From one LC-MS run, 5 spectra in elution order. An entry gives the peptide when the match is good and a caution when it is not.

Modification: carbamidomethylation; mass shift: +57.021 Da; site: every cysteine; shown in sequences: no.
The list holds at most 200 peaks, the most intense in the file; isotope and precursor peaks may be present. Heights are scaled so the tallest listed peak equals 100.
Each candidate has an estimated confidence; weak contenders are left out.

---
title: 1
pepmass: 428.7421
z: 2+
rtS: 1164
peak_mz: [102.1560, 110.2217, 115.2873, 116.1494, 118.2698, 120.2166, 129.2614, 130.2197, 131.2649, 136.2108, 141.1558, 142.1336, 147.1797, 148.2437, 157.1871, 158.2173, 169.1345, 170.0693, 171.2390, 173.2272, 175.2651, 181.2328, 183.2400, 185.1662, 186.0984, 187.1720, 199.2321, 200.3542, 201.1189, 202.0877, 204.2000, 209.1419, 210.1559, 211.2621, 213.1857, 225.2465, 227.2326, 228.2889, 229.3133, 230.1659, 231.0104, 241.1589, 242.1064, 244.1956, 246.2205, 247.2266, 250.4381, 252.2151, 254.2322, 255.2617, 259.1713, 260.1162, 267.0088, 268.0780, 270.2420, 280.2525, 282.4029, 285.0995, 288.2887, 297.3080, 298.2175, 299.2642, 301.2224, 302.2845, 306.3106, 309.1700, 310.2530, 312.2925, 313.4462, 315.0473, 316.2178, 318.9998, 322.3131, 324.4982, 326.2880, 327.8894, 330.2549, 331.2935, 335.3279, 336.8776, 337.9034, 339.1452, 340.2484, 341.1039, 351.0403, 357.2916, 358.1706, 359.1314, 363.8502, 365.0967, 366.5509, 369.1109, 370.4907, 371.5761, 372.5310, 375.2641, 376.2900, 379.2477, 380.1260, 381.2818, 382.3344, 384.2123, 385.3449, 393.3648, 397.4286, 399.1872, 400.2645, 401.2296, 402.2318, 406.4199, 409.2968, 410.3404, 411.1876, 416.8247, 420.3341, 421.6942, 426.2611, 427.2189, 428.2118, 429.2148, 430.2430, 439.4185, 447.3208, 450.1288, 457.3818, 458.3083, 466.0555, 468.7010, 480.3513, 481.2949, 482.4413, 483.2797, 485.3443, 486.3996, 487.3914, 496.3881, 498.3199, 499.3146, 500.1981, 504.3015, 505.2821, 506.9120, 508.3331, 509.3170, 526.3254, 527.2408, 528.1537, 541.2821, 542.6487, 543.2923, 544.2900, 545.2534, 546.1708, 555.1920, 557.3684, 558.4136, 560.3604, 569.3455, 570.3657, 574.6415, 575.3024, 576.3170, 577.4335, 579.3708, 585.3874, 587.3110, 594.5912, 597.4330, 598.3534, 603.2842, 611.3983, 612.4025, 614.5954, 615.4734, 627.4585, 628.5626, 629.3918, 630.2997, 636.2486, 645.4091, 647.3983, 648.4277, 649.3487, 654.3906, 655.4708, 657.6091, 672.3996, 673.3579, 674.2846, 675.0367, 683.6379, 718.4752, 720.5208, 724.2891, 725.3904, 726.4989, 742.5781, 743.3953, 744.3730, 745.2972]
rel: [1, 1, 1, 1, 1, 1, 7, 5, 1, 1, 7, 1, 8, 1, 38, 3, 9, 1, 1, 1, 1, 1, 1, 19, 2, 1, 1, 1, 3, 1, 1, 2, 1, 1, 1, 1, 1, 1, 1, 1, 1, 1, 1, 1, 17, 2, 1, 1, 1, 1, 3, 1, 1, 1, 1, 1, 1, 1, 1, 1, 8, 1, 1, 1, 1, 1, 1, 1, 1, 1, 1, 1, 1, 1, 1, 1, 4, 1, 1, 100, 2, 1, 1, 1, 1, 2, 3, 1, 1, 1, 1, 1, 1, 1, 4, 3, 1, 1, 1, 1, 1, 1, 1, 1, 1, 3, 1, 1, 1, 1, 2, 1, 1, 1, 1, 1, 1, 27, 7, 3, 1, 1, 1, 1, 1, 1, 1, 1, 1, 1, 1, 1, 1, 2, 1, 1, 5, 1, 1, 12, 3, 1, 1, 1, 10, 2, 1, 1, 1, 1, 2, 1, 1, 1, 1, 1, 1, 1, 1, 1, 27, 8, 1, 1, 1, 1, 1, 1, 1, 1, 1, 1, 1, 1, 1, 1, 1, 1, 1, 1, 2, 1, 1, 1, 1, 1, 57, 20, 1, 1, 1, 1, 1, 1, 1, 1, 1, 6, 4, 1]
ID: LAPAEEVK
Probability correct: 90%
Alternative assignments: none close
Molecular formula: C38H65N9O13; Residues whose order the peaks leave open: A2-P3, A4-K8
Assigned peaks:
575.3024 y5
725.3904 y7-H2O
743.3953 y7

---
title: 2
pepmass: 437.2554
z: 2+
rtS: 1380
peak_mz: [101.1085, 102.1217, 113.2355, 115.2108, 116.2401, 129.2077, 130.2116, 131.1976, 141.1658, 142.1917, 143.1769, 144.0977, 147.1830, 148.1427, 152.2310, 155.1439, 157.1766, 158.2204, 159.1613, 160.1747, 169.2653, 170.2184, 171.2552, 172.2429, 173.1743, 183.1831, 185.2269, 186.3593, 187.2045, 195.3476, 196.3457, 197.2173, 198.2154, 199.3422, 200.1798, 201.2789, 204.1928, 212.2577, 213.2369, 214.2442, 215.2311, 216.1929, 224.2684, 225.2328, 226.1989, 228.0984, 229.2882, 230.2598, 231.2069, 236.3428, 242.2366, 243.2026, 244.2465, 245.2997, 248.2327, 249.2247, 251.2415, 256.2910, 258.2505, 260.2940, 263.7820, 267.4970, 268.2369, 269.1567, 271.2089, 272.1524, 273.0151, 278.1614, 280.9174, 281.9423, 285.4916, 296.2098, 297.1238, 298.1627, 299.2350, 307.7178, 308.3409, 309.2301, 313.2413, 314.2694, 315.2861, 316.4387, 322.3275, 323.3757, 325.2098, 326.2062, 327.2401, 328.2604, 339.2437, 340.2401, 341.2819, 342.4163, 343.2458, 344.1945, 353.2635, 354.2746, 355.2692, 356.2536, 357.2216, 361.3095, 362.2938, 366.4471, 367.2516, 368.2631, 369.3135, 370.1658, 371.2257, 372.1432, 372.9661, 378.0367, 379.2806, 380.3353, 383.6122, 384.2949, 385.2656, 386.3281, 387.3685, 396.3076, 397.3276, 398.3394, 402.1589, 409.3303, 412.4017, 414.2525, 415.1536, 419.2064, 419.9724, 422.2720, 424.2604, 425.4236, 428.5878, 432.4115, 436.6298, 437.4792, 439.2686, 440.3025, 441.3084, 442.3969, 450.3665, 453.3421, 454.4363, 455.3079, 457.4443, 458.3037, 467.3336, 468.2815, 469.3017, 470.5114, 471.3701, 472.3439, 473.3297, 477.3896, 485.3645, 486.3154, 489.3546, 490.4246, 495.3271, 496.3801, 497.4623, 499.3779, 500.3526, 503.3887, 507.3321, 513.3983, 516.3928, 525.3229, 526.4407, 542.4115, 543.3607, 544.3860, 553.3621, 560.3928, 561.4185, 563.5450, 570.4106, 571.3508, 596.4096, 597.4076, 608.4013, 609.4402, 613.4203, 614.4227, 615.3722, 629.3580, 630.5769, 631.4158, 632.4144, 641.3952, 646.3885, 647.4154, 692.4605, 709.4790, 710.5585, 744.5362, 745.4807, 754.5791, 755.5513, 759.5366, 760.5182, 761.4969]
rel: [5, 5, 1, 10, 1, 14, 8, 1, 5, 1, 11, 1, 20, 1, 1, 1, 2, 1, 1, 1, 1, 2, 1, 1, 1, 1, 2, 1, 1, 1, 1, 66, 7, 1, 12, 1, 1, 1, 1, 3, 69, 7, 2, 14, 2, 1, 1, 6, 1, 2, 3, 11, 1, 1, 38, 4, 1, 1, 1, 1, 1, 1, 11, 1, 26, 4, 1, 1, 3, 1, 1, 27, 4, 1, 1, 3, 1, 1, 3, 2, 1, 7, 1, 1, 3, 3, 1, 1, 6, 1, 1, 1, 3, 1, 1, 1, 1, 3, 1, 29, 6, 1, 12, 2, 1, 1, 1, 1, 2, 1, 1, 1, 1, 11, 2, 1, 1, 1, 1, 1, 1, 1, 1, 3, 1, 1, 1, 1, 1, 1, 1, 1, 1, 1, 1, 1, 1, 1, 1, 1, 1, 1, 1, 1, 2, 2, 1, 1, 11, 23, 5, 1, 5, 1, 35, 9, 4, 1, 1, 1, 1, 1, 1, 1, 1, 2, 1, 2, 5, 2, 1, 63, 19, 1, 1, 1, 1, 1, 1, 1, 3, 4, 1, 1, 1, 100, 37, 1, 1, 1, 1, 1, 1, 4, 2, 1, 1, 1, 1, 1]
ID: ELAAQITK
Probability correct: 60%
Alternative assignments: none close
Assigned peaks:
101.1085 Imm-K

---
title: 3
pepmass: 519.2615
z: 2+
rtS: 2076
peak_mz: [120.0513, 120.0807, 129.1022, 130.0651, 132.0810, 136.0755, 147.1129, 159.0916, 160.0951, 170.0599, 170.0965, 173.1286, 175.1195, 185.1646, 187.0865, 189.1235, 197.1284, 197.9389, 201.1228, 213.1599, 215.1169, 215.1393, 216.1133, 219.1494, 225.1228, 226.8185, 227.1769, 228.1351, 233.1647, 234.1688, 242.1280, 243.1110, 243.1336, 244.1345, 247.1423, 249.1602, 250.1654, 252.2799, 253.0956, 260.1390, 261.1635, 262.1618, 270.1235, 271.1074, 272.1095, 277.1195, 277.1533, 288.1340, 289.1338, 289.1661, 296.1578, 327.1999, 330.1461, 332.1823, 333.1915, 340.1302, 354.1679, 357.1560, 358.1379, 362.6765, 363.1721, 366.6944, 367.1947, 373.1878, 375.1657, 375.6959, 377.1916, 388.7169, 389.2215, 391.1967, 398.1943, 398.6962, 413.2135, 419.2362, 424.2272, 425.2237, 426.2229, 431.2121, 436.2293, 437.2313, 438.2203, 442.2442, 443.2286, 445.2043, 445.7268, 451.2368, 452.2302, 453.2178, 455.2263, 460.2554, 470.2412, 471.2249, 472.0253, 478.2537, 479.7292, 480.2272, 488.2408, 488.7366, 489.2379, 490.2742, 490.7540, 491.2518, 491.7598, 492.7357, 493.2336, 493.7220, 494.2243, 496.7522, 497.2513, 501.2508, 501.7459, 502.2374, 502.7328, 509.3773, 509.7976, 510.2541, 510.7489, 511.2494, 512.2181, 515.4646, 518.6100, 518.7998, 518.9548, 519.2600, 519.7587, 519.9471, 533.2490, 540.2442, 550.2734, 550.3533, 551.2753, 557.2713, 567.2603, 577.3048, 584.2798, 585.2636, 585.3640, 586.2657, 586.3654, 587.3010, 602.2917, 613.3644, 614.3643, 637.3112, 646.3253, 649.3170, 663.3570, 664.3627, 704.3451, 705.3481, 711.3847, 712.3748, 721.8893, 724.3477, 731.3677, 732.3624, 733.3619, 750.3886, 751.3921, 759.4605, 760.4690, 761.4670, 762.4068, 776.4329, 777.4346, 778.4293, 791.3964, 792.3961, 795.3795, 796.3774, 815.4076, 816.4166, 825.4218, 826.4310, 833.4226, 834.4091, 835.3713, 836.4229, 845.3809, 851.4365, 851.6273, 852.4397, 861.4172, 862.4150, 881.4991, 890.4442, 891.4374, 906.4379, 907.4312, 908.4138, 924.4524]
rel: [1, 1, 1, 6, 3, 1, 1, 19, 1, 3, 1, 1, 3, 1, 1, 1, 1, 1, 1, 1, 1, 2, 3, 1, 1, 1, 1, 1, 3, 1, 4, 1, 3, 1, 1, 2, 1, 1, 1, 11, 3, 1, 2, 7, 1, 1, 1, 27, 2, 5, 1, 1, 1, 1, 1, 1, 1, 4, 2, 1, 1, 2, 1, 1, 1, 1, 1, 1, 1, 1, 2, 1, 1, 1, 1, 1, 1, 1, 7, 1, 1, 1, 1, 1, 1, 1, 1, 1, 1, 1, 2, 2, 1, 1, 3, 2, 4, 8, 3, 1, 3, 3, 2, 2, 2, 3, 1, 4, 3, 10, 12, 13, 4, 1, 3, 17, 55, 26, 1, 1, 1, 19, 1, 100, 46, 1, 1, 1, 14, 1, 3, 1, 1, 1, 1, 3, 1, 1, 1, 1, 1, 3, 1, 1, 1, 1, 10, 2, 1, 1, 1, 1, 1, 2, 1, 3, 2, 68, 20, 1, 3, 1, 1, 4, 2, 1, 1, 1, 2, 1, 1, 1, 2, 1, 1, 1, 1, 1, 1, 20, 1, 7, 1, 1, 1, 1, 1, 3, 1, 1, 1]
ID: WTSLNFNR
Probability correct: 99%
Alternative assignments: none close
Molecular formula: C47H68N14O13; Residues whose order the peaks leave open: F6-N7
Assigned peaks:
120.0807 Imm-F
159.0916 Imm-W
160.0951 Imm-W iso1
173.1286 int. SL-CO
175.1195 y1
201.1228 int. SL
228.1351 int. LN
260.1390 a2
270.1235 b2-H2O
288.1340 b2
332.1823 y5^2
357.1560 b3-H2O
366.6944 y6-H2O^2
367.1947 y6-H2O^2 iso1
375.1657 b3
375.6959 y6^2
426.2229 y7^2
436.2293 y3
437.2313 y3 iso1
470.2412 b4-H2O
510.2541 parent-H2O^2
510.7489 parent-NH3^2
511.2494 parent-NH3^2 iso1
519.2600 parent^2
519.7587 parent^2 iso1
533.2490 y4-NH3
550.2734 y4
551.2753 y4 iso1
584.2798 b5-H2O
585.2636 b5-NH3
586.2657 b5-NH3 iso1
602.2917 b5
646.3253 y5-NH3
663.3570 y5
664.3627 y5 iso1
750.3886 y6
751.3921 y6 iso1
833.4226 y7-H2O
834.4091 y7-NH3
851.4365 y7
852.4397 y7 iso1

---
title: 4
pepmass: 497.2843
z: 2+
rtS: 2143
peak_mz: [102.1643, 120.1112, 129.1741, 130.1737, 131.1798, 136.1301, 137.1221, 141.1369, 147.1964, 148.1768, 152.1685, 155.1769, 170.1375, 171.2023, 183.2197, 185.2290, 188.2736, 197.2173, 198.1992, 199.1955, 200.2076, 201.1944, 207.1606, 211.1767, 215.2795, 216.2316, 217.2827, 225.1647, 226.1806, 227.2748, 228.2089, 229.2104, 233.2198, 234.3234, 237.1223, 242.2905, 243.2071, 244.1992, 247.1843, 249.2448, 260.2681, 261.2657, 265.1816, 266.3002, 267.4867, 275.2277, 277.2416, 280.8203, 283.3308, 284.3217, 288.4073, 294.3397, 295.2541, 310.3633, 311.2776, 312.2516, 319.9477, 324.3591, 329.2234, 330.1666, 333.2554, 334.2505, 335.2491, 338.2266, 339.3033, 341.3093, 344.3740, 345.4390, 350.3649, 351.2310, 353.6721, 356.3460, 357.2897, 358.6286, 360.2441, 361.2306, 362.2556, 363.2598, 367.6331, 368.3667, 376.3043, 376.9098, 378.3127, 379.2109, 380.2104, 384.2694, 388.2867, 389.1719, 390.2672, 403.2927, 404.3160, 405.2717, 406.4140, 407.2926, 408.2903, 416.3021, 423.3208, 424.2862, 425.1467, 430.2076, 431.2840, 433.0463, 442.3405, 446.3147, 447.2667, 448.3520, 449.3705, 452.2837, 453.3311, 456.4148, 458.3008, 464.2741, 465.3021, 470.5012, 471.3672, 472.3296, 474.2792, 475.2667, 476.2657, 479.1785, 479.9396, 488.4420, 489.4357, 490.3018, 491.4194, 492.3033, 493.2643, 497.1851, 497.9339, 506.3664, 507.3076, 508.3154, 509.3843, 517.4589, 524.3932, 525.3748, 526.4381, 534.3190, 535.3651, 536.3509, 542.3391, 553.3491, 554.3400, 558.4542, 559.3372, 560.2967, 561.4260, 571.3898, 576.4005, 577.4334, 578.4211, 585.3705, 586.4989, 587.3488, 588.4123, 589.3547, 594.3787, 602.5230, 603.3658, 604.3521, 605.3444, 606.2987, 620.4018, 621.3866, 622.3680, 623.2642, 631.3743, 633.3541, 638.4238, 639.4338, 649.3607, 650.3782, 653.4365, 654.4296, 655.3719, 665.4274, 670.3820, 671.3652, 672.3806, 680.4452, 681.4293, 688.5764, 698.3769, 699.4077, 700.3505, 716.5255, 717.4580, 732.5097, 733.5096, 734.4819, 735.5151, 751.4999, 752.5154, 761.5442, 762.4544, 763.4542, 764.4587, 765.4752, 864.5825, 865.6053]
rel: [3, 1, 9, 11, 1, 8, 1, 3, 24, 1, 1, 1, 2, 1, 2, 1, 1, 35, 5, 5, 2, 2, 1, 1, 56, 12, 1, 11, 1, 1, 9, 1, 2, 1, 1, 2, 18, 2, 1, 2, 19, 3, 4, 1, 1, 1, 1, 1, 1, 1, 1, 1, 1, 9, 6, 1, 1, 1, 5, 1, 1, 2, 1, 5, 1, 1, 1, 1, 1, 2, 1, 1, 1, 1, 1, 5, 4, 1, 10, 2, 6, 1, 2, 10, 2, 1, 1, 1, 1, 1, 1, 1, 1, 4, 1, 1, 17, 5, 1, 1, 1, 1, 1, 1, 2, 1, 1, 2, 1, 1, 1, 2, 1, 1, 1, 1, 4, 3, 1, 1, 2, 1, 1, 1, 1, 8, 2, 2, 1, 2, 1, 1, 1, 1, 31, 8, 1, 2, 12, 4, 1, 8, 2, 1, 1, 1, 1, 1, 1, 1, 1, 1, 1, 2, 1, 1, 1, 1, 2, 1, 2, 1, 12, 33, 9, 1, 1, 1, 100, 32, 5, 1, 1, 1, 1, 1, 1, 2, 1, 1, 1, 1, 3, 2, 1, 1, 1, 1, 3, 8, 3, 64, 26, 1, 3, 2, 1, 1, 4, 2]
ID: ELINTYLK
Probability correct: 60%
Alternative assignments: none close
Assigned peaks: no assignments

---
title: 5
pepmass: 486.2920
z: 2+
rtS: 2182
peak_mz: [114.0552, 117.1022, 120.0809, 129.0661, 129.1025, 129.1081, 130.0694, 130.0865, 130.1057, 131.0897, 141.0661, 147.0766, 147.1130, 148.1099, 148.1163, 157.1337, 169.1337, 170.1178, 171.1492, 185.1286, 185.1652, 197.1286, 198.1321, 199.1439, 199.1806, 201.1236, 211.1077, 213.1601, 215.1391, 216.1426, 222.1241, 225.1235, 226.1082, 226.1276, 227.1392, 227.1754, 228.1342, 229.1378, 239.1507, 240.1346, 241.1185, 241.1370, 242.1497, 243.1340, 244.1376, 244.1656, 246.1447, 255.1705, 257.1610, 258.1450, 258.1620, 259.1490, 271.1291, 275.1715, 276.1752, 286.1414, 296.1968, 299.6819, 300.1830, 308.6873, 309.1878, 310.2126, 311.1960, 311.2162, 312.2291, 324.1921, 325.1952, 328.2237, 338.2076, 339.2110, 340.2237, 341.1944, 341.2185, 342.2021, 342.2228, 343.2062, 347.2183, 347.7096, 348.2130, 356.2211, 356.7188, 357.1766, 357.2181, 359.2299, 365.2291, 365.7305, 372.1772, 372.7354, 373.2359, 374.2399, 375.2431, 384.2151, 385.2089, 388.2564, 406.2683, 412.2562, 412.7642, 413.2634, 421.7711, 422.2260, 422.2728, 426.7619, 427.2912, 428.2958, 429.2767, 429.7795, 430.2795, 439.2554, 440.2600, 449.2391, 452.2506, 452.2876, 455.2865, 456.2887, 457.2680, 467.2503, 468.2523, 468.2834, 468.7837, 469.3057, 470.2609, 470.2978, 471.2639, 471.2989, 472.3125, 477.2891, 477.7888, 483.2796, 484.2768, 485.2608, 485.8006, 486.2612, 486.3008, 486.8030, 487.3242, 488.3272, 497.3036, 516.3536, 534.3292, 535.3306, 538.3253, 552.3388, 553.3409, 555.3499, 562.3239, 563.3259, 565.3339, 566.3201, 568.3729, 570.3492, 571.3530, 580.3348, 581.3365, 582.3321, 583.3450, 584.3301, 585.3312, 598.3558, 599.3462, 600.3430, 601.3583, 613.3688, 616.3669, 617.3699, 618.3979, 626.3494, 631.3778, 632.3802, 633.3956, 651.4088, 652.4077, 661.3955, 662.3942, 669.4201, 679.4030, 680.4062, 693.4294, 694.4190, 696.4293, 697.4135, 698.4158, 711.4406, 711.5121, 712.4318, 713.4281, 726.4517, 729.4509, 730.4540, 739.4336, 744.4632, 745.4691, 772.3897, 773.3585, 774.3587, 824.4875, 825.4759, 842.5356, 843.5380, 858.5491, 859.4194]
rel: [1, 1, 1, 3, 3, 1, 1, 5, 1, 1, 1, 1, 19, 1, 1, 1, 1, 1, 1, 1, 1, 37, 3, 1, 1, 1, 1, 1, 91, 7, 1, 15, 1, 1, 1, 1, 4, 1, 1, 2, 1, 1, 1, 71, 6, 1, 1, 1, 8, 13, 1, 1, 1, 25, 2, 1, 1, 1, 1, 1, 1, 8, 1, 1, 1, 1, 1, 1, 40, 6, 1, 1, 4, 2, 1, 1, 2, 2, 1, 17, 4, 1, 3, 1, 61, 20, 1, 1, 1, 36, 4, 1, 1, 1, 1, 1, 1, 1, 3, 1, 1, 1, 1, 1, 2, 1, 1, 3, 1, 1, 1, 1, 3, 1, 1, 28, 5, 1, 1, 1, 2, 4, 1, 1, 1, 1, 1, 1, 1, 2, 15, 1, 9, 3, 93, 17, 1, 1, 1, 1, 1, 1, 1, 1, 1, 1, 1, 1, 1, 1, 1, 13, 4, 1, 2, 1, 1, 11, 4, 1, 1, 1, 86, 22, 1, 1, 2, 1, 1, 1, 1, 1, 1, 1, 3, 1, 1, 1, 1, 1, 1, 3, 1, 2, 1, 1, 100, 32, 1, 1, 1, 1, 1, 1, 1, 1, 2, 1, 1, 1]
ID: EILELVQK
Probability correct: 99%
Alternative assignments: none close
Molecular formula: C44H78N10O14; Residues whose order the peaks leave open: none
Assigned peaks:
129.1025 y1-H2O
130.0865 y1-NH3
131.0897 y1-NH3 iso1
147.1130 y1
148.1163 y1 iso1
185.1652 int. LV-CO
199.1806 int. IL-CO
213.1601 int. LV
215.1391 a2
216.1426 a2 iso1
225.1235 b2-H2O
226.1276 b2-H2O iso1
227.1754 int. IL
228.1342 int. VQ
229.1378 int. VQ iso1
243.1340 b2
244.1376 b2 iso1
244.1656 y4^2
257.1610 y2-H2O
258.1450 y2-NH3
258.1620 y2-H2O iso1
259.1490 y2-NH3 iso1
275.1715 y2
276.1752 y2 iso1
299.6819 y5-H2O^2
300.1830 y5-H2O^2 iso1
308.6873 y5^2
309.1878 y5^2 iso1
324.1921 int. ELV-H2O
325.1952 int. ELV-H2O iso1
328.2237 a3
338.2076 b3-H2O
339.2110 b3-H2O iso1
341.2185 int. LVQ
342.2021 int. ELV
342.2228 int. LVQ iso1
343.2062 int. ELV iso1
356.2211 b3
365.2291 y6^2
365.7305 y6^2 iso1
374.2399 y3
375.2431 y3 iso1
412.7642 y7-H2O^2
413.2634 y7-H2O^2 iso1
421.7711 y7^2
422.2728 y7^2 iso1
455.2865 int. LELV
456.2887 int. LELV iso1
467.2503 b4-H2O
468.2523 b4-H2O iso1
469.3057 int. ILEL
470.2978 y4-NH3
471.2989 y4-NH3 iso1
477.2891 parent-H2O^2
477.7888 parent-H2O^2 iso1
580.3348 b5-H2O
581.3365 b5-H2O iso1
599.3462 y5-NH3
616.3669 y5
617.3699 y5 iso1
669.4201 a6
679.4030 b6-H2O
680.4062 b6-H2O iso1
697.4135 b6
698.4158 b6 iso1
711.4406 y6-H2O
729.4509 y6
730.4540 y6 iso1
825.4759 b7
842.5356 y7
843.5380 y7 iso1
Probably co-isolated: EINLLPDR, charge 2, m/z 485.27; its peaks: b3 357.1766, b4 470.2609, b5 583.3450, y5 613.3688

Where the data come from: The sample: run type: standard. Fragmented using HCD. Sample: chemically synthesised peptides.